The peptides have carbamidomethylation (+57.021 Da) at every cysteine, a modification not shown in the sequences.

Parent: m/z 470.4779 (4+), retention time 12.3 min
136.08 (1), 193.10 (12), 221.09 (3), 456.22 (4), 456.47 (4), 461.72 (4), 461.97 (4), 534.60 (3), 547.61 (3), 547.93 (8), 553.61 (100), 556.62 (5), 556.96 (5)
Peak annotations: 136.08 Y immonium
Putative IDs:
* MTDYVHQGIKEDDVTK [0.60]
Precursor neutral mass: 1877.882 Da

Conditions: organism=Staphylococcus aureus. The sample: strain: USA300 JE2; material: cells; medium: tryptic soy agar with 100 mM MgCl2; time: 24 h growth; extract: streptavidin enrichment of probe-labelled proteins. Peptides were produced with trypsin as the protease. The measurements used LTQ Orbitrap as the mass spectrometer and CID for fragmentation.